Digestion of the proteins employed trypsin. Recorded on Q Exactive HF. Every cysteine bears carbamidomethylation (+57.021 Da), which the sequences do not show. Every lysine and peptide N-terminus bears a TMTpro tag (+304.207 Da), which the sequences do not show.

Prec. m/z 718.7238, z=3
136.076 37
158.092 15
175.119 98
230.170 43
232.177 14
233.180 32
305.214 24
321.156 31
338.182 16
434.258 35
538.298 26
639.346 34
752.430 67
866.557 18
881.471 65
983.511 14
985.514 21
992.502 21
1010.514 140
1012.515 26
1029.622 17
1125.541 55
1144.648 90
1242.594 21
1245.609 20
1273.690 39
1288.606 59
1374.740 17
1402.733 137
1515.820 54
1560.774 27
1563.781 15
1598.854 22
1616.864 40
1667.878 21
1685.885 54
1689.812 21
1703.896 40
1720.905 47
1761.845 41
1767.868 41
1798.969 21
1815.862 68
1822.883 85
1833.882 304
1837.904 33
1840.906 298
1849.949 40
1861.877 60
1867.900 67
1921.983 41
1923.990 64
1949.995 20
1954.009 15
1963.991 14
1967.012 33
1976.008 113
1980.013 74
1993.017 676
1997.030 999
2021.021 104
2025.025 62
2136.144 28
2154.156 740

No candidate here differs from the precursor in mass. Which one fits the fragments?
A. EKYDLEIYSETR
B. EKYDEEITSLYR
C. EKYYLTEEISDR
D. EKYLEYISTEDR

EKYDEEITSLYR (B). b and y ions matched to peaks: 10 for A, 19 for B, 8 for C and 8 for D.

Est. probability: 0.99
Annotation:
ion	m/z
y1	175.119
y2	338.182
y4	538.298
y5	639.346
y6	752.430
y7	881.471
y8	1010.514
y9	1125.541
y10	1288.606
y11	1720.905
b1	434.258
b2	866.557
b3	1029.622
b4	1144.648
b5	1273.690
b6	1402.733
b7	1515.820
b8	1616.864
b9	1703.896
y1-NH3	158.092
y2-NH3	321.156
y8-H2O	992.502
b8-H2O	1598.854
b9-H2O	1685.885
b10-H2O	1798.969
a6	1374.740
precursor	2154.156
Imm-Y	136.076
intact tag	305.214